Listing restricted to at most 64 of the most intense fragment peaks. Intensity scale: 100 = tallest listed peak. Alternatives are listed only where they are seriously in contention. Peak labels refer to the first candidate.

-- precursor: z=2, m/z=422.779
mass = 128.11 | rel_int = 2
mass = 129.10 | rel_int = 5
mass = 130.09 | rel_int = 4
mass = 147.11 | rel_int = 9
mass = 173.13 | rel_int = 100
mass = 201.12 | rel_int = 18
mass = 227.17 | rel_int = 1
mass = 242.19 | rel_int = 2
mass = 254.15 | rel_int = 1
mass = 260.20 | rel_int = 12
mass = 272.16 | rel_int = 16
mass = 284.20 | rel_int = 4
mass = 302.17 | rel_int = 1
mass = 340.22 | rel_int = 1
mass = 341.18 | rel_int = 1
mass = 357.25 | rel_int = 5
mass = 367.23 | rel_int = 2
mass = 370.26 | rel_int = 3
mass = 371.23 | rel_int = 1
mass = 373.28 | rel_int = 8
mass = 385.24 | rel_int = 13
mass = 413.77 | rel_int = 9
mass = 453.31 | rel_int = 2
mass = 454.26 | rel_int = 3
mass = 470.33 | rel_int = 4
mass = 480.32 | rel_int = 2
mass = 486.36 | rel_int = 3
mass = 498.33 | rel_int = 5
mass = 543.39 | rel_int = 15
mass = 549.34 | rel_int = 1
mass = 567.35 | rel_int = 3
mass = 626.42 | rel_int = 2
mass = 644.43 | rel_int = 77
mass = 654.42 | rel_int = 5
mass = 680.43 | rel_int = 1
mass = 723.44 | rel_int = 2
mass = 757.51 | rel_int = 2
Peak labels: 147.11 = y1 +K, 260.20 = y2 +L, 373.28 = y3 +L, 486.36 = y4 +L, 543.39 = y5 +G, 644.43 = y6 +T, 757.51 = y7 +L, 201.12 = b2 +SL, 302.17 = b3 +T, 129.10 = y1-18, 130.09 = y1-17, 242.19 = y2-18, 626.42 = y6-18, 370.26 = y7-18^2, 341.18 = b4-18, 454.26 = b5-18, 567.35 = b6-18, 680.43 = b7-18, 173.13 = a2, 413.77 = parent-18^2, 227.17 = LL internal, 254.15 = LTG-18 internal, 272.16 = LTG internal, 284.20 = GLL internal, 385.24 = LTGL internal
Top candidate: SLTGLLLK - 99%
Modifications: none
Molecular formula: C39H73N9O11
Theoretical neutral mass: 843.5430 Da
Cleavages seen: 7 of 7
Measured neutral mass: 843.543 Da
Stretches of unproven order: none

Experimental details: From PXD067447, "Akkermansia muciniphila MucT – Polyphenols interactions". Organism(s): Akkermansia muciniphila ATCC BAA-835. Conditions of this sample: strain: MucT (ATCC BAA-835); material: cells; medium: basal medium; treatment: vehicle control; time: 21 h. Protease: trypsin. Fragmentation: HCD; instrument: Orbitrap Exploris 480.